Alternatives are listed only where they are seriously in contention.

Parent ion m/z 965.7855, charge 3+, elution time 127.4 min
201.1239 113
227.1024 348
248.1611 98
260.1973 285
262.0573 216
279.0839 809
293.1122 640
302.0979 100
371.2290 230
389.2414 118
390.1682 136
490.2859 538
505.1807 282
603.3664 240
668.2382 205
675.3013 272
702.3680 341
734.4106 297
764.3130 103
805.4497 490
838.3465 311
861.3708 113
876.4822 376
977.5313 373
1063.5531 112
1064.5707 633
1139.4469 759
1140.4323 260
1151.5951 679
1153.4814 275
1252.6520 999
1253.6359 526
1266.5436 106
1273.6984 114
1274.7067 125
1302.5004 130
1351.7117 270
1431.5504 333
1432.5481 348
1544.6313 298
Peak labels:
260.1973	y2+
389.2414	y3+
490.2859	y4+
603.3664	y5+
734.4106	y6+
805.4497	y7+
876.4822	y8+
977.5313	y9+
1064.5707	y10+
1151.5951	y11+
1252.6520	y12+
1351.7117	y13+
279.0839	b2+
505.1807	b4+
668.2382	b5+
838.3465	b7+
1139.4469	b10+
1302.5004	b11+
1431.5504	b12+
1544.6313	b13+
371.2290	y3-H2O+
201.1239	int. VT
227.1024	int. PE
293.1122	int. EY
302.0979	int. DGE
390.1682	int. PEY
675.3013	int. PEYGLD
1432.5481	b12+ isotope
Top candidate: MM(ox)PEYGLDGEYELVTSSTAAMLTELK
Reliability: 0.60
Not ruled out: M(ox)MPEYGLDGEYELVTSSTAAMLTELK 0.40

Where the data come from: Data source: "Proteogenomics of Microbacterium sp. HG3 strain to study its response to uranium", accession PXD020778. The sample originates from Microbacterium sp. Experimental condition: strain: HG3. Protein cleavage by trypsin. What were the spectra measured on? Q Exactive HF.